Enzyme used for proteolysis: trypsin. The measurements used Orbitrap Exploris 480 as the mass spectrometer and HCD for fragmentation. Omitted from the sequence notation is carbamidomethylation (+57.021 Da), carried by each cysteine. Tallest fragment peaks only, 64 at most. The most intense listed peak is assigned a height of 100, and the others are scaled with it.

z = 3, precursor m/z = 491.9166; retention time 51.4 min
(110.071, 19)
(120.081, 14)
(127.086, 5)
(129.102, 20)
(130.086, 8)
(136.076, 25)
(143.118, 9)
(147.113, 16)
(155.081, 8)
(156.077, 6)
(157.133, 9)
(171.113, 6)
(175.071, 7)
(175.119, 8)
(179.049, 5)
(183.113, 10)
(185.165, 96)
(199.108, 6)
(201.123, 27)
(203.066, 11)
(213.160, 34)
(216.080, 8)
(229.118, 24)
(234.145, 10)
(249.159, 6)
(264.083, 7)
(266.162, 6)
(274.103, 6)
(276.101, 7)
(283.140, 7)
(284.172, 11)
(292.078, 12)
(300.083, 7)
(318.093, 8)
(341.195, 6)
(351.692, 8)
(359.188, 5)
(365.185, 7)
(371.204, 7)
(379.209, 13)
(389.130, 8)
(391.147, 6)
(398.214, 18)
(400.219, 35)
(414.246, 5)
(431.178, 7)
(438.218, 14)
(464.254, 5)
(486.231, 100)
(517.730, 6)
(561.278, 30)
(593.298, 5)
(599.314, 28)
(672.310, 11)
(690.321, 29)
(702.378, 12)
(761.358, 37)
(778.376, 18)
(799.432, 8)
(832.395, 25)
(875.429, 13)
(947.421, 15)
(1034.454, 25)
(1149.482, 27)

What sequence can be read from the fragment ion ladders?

The precursor sits at m/z 491.9166 with charge 3+, so the neutral mass is 1472.728 Da.

The y ladder begins at 19.018 (water plus a proton) and is read from the C-terminus:
y1 147.113: +128.095 = K
y2 234.145: +87.032 = S
y3 365.185: +131.040 = M
y4 464.254: +99.069 = V
y5 593.298: +129.044 = E
y7 778.376: +185.078 = a mass that would fit A + N, or G + Q
y8 875.429: +97.053 = P
Subtract the last y ion from the whole peptide (MH+): 598.31 = an open gap

With a proton (1.007) as the starting point, the b ladder from the N-terminus reads:
b 371.204: +370.197 = an open gap
b 486.231: +115.027 = D
b 599.314: +113.083 = L/I

From these steps alone: [370.197]DLP[185.078]EVMSK. Any L could be I.

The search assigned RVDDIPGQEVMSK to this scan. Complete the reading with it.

370.197 = RVD (calculated 370.196)
185.078 = GQ (calculated 185.080)
Peptide mass: 1472.729 Da (calculated).

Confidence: 99%
Ion assignments:
b2-NH3²⁺ 120.081
y1-H2O 129.102
y1-NH3 130.086
y1 147.113
y2 234.145
PGQ internal 283.140
y3 365.185
b3 371.204
y8²⁺ 438.218
y4 464.254
b4 486.231
y5 593.298
b5 599.314
y7 778.376
y8 875.429